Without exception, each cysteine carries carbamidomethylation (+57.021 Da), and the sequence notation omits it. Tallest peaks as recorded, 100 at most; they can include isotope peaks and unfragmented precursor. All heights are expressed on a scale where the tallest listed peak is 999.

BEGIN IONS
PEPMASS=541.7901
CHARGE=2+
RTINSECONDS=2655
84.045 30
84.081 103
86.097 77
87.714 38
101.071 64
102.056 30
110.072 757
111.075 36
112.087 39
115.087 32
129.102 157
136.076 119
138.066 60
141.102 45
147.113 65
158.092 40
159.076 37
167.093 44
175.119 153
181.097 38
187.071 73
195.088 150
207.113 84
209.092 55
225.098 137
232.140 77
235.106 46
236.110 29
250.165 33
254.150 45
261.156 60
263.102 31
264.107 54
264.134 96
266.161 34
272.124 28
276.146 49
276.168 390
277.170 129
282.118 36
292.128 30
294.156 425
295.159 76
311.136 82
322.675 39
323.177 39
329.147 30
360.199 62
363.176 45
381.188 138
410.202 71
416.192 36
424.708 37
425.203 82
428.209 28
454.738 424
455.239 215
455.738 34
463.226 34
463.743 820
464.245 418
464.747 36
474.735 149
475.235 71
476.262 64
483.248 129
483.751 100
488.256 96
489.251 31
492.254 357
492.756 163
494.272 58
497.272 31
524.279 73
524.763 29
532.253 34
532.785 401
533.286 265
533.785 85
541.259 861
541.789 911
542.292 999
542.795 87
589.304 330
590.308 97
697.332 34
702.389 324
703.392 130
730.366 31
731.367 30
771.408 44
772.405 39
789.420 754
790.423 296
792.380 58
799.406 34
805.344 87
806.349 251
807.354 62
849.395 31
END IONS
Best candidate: VGHSLTQQGR
Confidence in the match: 0.99
Other contenders: none close
PTMs: none | Precursor error: +2.6 ppm | Neutral mass: 1081.566 Da
Peak assignments:
y1	175.119
y2	232.140
y3	360.199
y4	488.256
y5	589.304
y6	702.389
y7	789.420
y8++	463.743
y9++	492.254
b3	294.156
b4	381.188
b5	494.272
y1-NH3	158.092
y7-H2O	771.408
y9-H2O++	483.248
b3-H2O	276.146
b4-H2O	363.176
b5-H2O	476.262
a2	129.102
a3	266.161
prec-H2O++	532.785
prec++	541.789
internal-GH-CO	167.093
internal-GH	195.088
internal-HS	225.098
internal-GHS-H2O	264.107
internal-GHS	282.118
imm(Q-NH3)	84.045
imm(L/I)	86.097
imm(Q)	101.071
imm(H)	110.072
imm(R-NH3)	112.087
imm(H) iso1	111.075
b3 iso1	295.159
y8++ iso1	464.245
y8++ iso2	464.747
y9-H2O++ iso1	483.751
y9++ iso1	492.756
prec-H2O++ iso1	533.286
prec-H2O++ iso2	533.785
prec++ iso1	542.292
prec++ iso2	542.795
y5 iso1	590.308
y6 iso1	703.392
y7-H2O iso1	772.405
y7 iso1	790.423

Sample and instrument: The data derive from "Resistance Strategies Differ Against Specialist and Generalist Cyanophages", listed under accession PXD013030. Recorded for this sample: organism: Synechococcus; treatment: cyanophage infection. Protease for the digest: trypsin. Fragment spectra were generated by HCD and measured on Q Exactive.